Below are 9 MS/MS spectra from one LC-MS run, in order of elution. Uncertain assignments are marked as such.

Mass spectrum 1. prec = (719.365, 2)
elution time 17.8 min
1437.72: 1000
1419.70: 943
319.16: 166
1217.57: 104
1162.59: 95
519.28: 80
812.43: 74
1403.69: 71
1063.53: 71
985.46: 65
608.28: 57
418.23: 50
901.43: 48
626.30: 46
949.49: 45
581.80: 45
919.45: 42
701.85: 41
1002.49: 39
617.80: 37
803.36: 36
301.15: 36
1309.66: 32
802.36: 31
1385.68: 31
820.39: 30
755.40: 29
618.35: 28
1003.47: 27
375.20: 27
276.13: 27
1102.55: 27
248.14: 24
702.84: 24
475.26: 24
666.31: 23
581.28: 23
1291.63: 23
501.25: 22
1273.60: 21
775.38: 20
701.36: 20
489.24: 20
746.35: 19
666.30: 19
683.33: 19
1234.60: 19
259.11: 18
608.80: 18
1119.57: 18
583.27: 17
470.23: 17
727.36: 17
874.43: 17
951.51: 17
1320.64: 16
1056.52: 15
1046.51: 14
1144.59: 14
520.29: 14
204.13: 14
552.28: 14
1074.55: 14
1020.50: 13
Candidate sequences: no reliable match

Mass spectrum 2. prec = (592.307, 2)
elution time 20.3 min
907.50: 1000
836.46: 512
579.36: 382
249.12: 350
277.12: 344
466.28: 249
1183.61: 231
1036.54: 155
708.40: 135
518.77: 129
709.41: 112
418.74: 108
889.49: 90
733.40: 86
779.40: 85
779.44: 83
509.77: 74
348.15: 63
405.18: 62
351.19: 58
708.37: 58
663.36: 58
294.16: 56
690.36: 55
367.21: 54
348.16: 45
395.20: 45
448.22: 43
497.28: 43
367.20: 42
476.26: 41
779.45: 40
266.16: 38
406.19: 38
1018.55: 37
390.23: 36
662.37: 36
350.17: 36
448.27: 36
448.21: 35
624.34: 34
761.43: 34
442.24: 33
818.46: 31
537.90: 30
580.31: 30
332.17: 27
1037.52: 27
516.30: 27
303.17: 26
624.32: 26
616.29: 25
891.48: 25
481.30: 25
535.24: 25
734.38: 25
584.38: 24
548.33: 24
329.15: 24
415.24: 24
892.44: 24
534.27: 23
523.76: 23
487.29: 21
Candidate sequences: not identified

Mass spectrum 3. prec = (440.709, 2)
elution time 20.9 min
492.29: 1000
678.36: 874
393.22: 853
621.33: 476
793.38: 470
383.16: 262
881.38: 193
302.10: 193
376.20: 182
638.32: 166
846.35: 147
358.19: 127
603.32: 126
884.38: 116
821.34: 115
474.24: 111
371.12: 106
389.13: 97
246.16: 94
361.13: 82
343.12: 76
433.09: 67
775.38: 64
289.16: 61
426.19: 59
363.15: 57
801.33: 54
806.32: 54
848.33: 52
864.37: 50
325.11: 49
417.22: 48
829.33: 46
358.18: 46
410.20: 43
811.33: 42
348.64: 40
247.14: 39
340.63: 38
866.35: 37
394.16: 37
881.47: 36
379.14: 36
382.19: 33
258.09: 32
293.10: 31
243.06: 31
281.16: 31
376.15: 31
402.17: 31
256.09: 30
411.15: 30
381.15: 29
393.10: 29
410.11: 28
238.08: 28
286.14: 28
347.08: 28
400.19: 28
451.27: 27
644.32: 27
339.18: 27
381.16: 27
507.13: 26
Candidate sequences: unidentified

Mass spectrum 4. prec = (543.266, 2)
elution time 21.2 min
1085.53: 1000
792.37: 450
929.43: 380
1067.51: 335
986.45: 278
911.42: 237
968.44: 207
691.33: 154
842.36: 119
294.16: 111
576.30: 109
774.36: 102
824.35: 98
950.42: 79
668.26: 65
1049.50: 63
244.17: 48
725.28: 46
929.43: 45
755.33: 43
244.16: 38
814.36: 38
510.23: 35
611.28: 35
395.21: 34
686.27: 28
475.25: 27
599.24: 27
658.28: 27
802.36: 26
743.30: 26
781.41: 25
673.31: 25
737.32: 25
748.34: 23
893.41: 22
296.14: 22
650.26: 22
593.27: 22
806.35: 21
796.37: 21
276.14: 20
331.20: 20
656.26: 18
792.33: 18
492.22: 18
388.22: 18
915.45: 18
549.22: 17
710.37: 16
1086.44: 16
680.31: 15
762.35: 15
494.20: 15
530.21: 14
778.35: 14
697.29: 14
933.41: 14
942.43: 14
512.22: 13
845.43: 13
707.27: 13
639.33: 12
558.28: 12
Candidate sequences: unassigned

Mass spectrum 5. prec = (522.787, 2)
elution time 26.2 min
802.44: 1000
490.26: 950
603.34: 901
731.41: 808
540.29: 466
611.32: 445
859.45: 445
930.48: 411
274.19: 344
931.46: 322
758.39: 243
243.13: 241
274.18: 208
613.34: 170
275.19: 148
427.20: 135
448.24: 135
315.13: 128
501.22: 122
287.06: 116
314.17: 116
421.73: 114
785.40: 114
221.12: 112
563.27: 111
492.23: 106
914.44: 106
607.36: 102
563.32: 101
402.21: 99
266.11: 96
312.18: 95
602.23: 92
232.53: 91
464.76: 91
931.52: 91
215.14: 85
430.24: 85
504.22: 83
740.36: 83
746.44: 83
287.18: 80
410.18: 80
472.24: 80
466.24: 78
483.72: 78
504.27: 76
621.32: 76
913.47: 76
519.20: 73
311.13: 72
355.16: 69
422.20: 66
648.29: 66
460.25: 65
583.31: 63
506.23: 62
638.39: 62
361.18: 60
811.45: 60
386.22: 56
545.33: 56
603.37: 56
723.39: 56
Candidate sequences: unknown

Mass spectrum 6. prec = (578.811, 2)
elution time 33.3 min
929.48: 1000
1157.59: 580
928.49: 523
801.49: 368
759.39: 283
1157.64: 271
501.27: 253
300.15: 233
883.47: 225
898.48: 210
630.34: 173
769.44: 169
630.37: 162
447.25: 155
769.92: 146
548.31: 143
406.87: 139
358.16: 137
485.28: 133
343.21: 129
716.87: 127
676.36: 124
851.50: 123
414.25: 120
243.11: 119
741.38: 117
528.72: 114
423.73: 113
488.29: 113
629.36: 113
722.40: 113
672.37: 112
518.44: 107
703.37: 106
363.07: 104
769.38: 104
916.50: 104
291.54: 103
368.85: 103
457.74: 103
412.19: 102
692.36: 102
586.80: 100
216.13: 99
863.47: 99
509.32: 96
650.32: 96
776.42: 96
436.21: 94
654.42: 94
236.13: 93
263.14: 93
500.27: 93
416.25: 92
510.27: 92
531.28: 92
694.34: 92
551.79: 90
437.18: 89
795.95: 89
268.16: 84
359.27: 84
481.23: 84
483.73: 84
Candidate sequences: unidentified

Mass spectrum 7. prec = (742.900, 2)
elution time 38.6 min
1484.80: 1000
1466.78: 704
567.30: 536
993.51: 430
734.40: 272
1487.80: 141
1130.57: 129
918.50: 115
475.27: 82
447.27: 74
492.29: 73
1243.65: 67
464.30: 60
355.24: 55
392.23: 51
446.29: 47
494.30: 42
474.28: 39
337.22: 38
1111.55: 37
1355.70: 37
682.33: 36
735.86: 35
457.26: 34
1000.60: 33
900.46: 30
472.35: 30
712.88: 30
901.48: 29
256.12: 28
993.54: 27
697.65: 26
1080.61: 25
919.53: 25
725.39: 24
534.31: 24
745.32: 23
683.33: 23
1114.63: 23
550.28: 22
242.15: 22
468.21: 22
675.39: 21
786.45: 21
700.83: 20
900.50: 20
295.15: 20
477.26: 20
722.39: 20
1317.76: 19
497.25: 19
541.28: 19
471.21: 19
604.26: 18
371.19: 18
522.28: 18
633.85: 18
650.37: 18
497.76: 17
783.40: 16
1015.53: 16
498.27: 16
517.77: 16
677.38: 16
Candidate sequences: unidentified

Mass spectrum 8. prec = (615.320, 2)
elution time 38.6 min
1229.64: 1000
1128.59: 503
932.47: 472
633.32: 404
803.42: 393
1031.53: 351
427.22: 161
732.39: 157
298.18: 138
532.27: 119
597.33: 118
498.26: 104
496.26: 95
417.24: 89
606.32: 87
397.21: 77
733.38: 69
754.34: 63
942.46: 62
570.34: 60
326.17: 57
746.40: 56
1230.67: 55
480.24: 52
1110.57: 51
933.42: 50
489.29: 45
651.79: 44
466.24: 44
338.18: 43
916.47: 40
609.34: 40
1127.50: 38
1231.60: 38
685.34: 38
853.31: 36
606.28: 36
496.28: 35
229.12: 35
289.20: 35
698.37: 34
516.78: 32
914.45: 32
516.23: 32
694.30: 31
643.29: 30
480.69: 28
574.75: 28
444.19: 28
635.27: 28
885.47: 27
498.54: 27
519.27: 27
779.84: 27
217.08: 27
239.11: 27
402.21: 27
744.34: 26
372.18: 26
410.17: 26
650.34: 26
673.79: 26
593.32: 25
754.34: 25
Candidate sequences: no peptide assigned

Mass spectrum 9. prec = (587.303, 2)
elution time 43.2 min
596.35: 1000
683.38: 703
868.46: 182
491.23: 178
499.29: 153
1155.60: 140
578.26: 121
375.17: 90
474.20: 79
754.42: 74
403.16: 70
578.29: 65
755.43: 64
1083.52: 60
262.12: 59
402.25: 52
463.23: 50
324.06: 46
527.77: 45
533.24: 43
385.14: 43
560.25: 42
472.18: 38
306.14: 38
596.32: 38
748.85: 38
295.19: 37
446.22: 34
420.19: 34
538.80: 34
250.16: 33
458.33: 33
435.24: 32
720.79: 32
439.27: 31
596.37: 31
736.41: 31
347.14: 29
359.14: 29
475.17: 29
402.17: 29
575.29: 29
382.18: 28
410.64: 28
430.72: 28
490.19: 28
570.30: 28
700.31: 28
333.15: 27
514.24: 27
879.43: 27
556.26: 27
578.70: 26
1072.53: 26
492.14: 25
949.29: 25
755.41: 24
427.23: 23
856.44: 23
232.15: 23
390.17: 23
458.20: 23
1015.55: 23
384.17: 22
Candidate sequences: no peptide assigned

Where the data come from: Sample: Caulobacter vibrioides NA1000. The sample: strain: NA1000; material: whole cells. The protease used was trypsin. The instrument was timsTOF Pro.